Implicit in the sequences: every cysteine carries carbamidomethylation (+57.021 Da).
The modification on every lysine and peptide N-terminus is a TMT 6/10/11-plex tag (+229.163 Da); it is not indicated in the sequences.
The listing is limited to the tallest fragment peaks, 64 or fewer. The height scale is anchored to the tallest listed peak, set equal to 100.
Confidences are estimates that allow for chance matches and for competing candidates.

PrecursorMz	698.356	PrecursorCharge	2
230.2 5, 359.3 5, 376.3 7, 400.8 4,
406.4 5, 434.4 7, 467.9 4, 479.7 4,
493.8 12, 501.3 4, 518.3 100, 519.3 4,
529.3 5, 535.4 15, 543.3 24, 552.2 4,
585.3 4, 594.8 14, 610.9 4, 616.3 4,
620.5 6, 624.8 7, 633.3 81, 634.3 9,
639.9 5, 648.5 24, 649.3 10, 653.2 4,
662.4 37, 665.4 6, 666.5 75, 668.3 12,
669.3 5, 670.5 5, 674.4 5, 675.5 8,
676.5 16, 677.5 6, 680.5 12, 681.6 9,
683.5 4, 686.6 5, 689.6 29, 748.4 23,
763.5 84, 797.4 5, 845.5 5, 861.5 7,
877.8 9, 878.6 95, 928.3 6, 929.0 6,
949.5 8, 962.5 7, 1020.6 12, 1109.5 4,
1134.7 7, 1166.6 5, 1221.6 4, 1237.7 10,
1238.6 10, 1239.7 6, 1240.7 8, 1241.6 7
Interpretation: GFTLN[Deamidated]DAANSR
Posterior probability: 99%
Modifications: deamidation on N5
Monoisotopic mass: 1394.6993 Da
Bond coverage: 10 of 10
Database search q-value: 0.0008
Protein match: Leucine-rich PPR motif-containing protein, mitochondrial (LRPPRC, P42704)
Location: 1099-1109
Measured neutral mass: 1394.697 Da
Peaks accounted for: 359.3 y3-NH3+ | 376.3 y3+ | 406.4 a2+ | 434.4 b2+ | 501.3 y5-NH3+ | 518.3 y5+ | 519.3 y5+ 13C | 535.4 b3+ | 616.3 y6-NH3+ | 620.5 a4+ | 633.3 y6+ | 634.3 y6+ 13C | 648.5 b4+ | 649.3 b4+ 13C | 689.6 precursor-H2O++ | 748.4 y7+ | 763.5 b5+ | 878.6 b6+ | 949.5 b7+ | 962.5 y9+ | 1020.6 b8+ | 1109.5 y10+ | 1134.7 b9+ | 1221.6 b10+

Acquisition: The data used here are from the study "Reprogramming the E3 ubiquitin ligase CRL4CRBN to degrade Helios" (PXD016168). The sample comes from Homo sapiens. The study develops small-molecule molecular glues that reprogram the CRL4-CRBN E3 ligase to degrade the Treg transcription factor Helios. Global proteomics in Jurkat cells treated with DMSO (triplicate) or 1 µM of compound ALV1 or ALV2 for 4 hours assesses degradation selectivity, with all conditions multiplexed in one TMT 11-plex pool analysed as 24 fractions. Sample conditions: run type: fraction series; strain: Jurkat; material: cells; health: T-cell acute lymphoblastic leukemia cell line; time: 4 hours; tmt channels: vehicle (DMSO) x3, ALV1 1 µM, ALV2 1 µM; fraction: 24. The protease here was trypsin. Instrument: Orbitrap Fusion Lumos; fragmentation: CID. MS2 resolution: low (0.5 m/z tolerance).